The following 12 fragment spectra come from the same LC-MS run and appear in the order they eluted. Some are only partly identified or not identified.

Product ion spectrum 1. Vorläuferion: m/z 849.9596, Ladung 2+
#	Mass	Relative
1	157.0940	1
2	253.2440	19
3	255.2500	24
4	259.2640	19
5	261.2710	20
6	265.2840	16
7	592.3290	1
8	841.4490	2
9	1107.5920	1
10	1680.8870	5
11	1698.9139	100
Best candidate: (tmtpro)-ATDVENQDAK(tmtpro) (0.60); or another sequence or form (0.40)
Measured neutral mass: 1697.905 Da
Annotated peaks:
1107.5920	y7
592.3290	b3
841.4490	precursor-17^2
1698.9139	precursor

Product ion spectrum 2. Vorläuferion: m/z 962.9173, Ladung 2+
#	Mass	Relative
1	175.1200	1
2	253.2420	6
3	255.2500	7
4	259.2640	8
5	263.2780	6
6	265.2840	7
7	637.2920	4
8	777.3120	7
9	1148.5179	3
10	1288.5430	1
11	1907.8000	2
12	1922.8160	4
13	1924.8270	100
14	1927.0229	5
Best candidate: (tmtpro)-GC(cam)DPAVEDPC(cam)C(cam)ANR (0.60); or another sequence or form (0.40)
Measured neutral mass: 1923.820 Da
Annotated peaks:
175.1200	y1
777.3120	y6
1288.5430	y11
637.2920	b3
1148.5179	b8
1924.8270	precursor

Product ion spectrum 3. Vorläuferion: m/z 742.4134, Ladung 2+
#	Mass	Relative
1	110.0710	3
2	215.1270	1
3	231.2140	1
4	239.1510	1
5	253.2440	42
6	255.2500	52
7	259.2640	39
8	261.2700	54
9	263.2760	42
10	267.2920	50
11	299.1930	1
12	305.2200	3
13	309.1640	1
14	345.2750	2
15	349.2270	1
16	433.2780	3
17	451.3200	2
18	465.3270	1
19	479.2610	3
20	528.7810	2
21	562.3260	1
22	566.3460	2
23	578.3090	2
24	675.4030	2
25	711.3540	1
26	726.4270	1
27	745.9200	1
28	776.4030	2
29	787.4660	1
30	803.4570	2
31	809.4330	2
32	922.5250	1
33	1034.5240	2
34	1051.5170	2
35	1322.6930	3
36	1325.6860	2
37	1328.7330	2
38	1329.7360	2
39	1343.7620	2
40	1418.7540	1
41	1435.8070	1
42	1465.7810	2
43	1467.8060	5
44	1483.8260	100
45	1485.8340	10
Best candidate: (tmtpro)-QELQDDK(tmtpro) (0.90)
Elemental formula: C51[13C]14H108N12[15N]4O22 | Precursor error: -3.5 ppm | Cleavages seen: 6 of 6 | Measured neutral mass: 1482.812 Da
Annotated peaks:
451.3200	y1
566.3460	y2
809.4330	y4
922.5250	y5
433.2780	b1
562.3260	b2
675.4030	b3
803.4570	b4
1034.5240	y6-17
1483.8260	precursor

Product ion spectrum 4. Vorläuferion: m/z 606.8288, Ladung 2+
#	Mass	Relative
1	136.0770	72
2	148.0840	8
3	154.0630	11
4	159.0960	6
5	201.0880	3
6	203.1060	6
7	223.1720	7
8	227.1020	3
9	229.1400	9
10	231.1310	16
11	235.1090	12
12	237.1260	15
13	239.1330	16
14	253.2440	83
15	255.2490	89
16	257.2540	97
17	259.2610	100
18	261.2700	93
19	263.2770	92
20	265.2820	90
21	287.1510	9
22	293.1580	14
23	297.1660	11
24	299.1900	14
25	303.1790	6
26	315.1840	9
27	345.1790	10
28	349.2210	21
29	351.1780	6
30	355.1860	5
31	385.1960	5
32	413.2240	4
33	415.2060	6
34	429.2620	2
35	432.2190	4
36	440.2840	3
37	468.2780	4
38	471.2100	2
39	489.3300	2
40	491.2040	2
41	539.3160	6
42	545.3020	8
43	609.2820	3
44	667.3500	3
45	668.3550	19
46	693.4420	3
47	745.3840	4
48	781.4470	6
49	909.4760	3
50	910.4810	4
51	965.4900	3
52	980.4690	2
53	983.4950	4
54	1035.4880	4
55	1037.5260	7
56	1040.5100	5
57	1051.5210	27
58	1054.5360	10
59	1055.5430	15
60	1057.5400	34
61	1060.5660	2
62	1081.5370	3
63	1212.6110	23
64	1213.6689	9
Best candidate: (tmtpro)-YAELEQR (0.90)
Elemental formula: C47[13C]7H86N12[15N]2O17 | Precursor error: -3.3 ppm | Cleavages seen: 5 of 6 | Measured neutral mass: 1211.643 Da
Annotated peaks:
303.1790	y2
432.2190	y3
545.3020	y4
745.3840	y6
468.2780	b1
539.3160	b2
668.3550	b3
781.4470	b4
910.4810	b5
440.2840	a1
136.0770	Imm-Y

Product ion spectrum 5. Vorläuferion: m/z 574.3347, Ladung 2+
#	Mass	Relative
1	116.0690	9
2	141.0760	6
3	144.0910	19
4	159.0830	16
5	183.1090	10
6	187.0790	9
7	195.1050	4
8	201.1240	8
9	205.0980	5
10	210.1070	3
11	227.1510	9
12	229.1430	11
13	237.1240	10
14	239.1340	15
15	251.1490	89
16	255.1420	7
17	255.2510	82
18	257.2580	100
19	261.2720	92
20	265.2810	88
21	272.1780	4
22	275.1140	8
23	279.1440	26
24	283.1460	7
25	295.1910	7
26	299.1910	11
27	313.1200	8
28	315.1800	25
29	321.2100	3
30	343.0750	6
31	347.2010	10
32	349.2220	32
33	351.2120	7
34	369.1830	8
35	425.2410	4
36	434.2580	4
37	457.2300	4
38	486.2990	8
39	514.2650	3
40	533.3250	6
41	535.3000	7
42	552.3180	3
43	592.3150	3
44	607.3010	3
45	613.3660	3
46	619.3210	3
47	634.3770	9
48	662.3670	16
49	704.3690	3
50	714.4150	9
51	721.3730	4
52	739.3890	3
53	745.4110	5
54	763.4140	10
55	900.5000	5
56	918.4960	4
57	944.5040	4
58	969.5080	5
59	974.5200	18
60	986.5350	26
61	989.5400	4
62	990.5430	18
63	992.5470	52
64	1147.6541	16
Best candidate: (tmtpro)-EVETLPR (0.90)
Elemental formula: C44[13C]7H87N11[15N]2O16 | Precursor error: -1.8 ppm | Cleavages seen: 4 of 6 | Measured neutral mass: 1146.655 Da
Annotated peaks:
486.2990	y4
714.4150	y6
434.2580	b1
533.3250	b2
662.3670	b3
763.4140	b4
255.1420	y2-17
745.4110	b4-18
634.3770	a3

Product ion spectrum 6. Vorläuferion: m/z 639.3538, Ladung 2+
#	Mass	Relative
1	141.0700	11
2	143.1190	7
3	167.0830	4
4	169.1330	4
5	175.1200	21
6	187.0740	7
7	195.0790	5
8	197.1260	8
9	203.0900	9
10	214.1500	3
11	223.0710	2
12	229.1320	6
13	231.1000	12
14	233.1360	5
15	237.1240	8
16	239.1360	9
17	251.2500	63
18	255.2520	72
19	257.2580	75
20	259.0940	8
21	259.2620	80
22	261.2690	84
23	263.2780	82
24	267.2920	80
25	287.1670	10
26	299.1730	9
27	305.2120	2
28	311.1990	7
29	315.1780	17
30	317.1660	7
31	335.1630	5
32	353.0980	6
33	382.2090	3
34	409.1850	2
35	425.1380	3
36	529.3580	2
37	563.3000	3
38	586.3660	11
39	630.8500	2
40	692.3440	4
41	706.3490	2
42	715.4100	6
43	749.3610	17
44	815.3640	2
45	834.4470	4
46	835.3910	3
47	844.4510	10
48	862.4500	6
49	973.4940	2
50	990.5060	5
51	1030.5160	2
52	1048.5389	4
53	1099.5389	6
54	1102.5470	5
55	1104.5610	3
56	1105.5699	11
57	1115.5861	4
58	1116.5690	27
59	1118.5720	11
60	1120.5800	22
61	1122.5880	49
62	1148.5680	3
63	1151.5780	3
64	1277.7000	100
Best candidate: (tmtpro)-EEEGIQLR (0.55); or (tmtpro)-EEEGLQLR (0.35)
The I/L forms fit the peaks equally well.
Measured neutral mass: 1276.693 Da
Annotated peaks for the first candidate:
175.1200	y1
586.3660	y5
715.4100	y6
844.4510	y7
563.3000	b2
692.3440	b3
749.3610	b4
862.4500	b5
990.5060	b6
973.4940	b6-17
630.8500	precursor-17^2
1277.7000	precursor
305.2120	tag ion

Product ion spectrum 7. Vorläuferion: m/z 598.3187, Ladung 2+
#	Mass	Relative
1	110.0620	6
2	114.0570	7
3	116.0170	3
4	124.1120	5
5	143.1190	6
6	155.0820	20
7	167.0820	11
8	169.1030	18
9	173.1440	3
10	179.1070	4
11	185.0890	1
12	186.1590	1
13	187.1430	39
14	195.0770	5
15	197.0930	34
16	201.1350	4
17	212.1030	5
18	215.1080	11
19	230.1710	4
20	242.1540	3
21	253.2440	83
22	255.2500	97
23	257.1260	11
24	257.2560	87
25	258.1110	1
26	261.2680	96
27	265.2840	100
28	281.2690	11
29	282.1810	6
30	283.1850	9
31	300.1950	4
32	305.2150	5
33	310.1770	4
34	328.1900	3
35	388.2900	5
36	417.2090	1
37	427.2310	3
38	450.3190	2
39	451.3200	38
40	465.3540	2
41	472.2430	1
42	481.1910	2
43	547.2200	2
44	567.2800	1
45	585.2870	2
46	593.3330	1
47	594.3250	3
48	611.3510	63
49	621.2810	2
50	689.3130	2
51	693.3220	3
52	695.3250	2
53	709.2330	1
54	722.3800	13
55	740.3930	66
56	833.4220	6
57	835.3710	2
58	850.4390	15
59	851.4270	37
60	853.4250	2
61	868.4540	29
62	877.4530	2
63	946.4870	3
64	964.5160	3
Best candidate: (ac)-ATLQEC(cam)K(tmtpro) (0.99)
Elemental formula: C44[13C]7H87N11[15N]2O17S | Precursor error: -0.9 ppm | Cleavages seen: 5 of 6 | Protein match: Lysine--tRNA ligase (KARS1, P37879) | Position in protein: 2-8 | Measured neutral mass: 1194.623 Da
Annotated peaks:
451.3200	y1
611.3510	y2
740.3930	y3
868.4540	y4
114.0570	b1
328.1900	b3
585.2870	b5
594.3250	y2-17
722.3800	y3-18
850.4390	y4-18
851.4270	y4-17
964.5160	y5-17
197.0930	b2-18
310.1770	b3-18
567.2800	b5-18
300.1950	a3
472.2430	int(TLQE)
305.2150	tag ion

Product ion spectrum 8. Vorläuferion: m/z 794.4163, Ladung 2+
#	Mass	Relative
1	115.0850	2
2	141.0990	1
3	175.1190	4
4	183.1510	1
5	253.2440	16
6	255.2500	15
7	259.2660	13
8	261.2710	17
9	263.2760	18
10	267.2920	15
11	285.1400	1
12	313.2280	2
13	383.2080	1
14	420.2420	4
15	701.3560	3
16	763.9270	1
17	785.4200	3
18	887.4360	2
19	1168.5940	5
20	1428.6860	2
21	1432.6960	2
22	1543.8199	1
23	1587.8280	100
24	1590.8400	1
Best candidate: (tmtpro)-DPLAADETAPQR (0.90)
Elemental formula: C61[13C]7H111N17[15N]2O24 | Precursor error: -2.8 ppm | Cleavages seen: 3 of 11 | Measured neutral mass: 1586.818 Da
Annotated peaks:
175.1190	y1
701.3560	y6
1168.5940	y11
420.2420	b1
383.2080	y3-17
785.4200	precursor-18^2
1587.8280	precursor

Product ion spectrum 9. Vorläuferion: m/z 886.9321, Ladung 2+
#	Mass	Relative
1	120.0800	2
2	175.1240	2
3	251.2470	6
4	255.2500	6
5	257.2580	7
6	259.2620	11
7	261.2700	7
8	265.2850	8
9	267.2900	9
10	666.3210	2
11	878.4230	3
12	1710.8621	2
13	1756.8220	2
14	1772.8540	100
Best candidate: (tmtpro)-NVNC(cam)SIDESFQR (0.60); or another sequence or form (0.40)
Measured neutral mass: 1771.850 Da
Annotated peaks:
666.3210	y5
878.4230	precursor-17^2
1772.8540	precursor
120.0800	Imm-F

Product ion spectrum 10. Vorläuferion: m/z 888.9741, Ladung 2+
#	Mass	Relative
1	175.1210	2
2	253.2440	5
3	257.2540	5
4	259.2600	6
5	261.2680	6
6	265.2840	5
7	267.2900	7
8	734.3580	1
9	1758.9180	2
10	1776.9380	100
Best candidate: (tmtpro)-ADGADLGAEGVTLQR (0.60); or another sequence or form (0.40)
Measured neutral mass: 1775.934 Da
Annotated peaks:
175.1210	y1
734.3580	b5
1776.9380	precursor

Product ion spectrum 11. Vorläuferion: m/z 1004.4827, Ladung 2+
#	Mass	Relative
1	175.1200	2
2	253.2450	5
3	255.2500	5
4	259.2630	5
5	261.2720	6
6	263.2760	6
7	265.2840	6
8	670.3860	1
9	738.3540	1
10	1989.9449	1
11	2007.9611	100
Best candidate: (tmtpro)-SWC(cam)PDC(cam)VEAEPVVR (0.60); or another sequence or form (0.40)
Measured neutral mass: 2006.951 Da
Annotated peaks:
175.1200	y1
670.3860	y6
738.3540	b3
2007.9611	precursor

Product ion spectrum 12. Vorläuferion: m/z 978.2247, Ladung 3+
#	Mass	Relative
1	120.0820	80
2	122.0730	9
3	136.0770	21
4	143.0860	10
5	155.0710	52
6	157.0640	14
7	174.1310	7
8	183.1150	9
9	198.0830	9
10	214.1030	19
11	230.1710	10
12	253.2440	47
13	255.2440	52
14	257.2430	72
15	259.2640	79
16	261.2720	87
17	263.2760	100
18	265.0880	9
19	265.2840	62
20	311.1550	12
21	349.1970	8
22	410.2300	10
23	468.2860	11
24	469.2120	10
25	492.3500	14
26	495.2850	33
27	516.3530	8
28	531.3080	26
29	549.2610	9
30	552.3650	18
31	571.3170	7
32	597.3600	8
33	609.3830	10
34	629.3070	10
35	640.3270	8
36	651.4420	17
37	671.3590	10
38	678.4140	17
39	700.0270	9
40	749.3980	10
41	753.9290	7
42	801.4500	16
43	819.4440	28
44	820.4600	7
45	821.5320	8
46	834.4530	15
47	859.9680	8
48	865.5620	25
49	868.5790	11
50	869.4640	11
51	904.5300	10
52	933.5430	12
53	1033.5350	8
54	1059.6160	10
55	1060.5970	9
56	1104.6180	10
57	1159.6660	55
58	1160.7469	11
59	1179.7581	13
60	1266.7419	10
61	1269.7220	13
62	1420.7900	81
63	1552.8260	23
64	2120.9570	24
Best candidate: (tmtpro)-NGETLLGAVNFFVSSINTLVTK(tmtpro) (0.90)
Elemental formula: C121[13C]14H220N28[15N]4O39 | Precursor error: -1.5 ppm | Cleavages seen: 8 of 21 | Protein match: ADP-ribosylation factor interacting protein 2 (Arfip2, G3IDF4) | Position in protein: 195-216 | Measured neutral mass: 2931.652 Da
Annotated peaks:
552.3650	y2
651.4420	y3
865.5620	y5
1266.7419	y9
819.4440	b5
1060.5970	b8
1159.6660	b9
1420.7900	b11
801.4500	b5-18
120.0820	Imm-F

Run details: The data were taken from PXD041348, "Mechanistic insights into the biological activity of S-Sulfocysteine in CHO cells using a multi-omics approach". The sample was prepared from Cricetulus griseus. Conditions of this sample: run type: fraction series; strain: CHO-K1 GS; material: cells; extract: tryptic peptides, high pH reversed-phase fraction; fraction: fraction 1. Digestion enzyme: trypsin. What were the spectra measured on? timsTOF Pro.